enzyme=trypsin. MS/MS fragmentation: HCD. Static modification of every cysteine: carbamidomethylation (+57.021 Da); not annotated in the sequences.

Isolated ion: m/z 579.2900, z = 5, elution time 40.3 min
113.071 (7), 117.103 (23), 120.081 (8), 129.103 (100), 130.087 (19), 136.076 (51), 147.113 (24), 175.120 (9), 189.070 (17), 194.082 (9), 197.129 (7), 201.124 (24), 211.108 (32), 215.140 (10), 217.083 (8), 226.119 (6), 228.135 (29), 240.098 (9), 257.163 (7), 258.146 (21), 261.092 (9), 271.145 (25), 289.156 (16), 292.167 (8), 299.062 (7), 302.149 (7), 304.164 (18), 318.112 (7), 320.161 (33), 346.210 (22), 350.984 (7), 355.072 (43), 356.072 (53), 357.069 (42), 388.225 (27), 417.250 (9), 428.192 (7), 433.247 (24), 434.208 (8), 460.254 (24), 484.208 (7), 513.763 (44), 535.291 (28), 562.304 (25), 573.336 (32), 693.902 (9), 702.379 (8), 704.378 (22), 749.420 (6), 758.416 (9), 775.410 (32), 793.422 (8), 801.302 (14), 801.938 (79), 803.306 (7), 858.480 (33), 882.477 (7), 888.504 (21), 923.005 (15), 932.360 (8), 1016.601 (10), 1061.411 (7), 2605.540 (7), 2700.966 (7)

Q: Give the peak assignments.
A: y1 = 147.113 | y3 = 346.210 | y4 = 460.254 | y5 = 573.336 | y6 = 704.378 | y7 = 775.410 | y8 = 888.504 | y9 = 1016.601 | y12(2+) = 693.902 | y13(2+) = 758.416 | y14(2+) = 801.938 | y15(2+) = 858.480 | y16(2+) = 923.005 | b2 = 228.135 | y1-H2O = 129.103 | y1-NH3 = 130.087 | y2-H2O = 257.163 | y2-NH3 = 258.146 | y13-H2O(2+) = 749.420 | y14-NH3(2+) = 793.422 | b2-NH3 = 211.108 | internal EMG = 318.112

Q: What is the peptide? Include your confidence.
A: VQEDKEMGMEISENQKKLAMLNAQK (prob. 90%)

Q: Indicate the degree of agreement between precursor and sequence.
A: The m/z should be 579.2911 in theory, so the error is -1.9 ppm.

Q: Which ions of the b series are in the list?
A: b2.

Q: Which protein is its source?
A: Spermatogenesis-associated protein 13 (SPATA13, Q96N96), residues 563 to 587.

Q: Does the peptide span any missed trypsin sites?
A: The sequence shows 3: after K5, K16 and K17.